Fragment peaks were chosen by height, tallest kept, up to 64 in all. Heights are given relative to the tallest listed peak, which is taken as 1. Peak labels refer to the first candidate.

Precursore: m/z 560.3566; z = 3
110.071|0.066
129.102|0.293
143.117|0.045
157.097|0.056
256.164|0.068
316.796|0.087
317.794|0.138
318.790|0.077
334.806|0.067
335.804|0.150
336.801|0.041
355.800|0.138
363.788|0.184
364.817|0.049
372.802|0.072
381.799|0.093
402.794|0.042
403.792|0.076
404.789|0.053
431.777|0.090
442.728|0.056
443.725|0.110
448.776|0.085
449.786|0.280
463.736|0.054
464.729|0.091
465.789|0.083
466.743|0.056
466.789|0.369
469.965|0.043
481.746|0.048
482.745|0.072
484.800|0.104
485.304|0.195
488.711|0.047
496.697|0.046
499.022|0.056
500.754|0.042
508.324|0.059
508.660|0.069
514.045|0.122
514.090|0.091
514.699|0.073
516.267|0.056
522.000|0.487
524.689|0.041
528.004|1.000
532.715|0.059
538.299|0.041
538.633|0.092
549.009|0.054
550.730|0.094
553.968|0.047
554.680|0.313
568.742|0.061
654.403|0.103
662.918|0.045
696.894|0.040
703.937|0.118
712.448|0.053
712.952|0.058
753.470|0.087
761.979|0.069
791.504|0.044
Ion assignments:
y11^2 662.918
y12^2 +V 712.448
y13^2 +V 761.979
y13^3 508.324
b2 +GV 157.097
b3 +V 256.164
y11-NH3^2 654.403
y12-NH3^2 703.937
y13-NH3^2 753.470
a2 129.102
precursor-NH3^3 554.680
y13^3 isotope 508.660
y12^2 isotope 712.952
Potential peptides:
1) GVVVVIKRRSGQRKP 0.60

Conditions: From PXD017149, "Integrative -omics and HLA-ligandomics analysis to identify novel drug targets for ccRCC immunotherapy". Source species: Homo sapiens. Sample details: material: tumor tissue; clinical group: clear cell renal cell carcinoma; extract: HLA class II peptides (Tü39 and L243 immunoprecipitation). No protease was added before measurement. The instrument in this experiment was LTQ Orbitrap; ions were fragmented by HCD.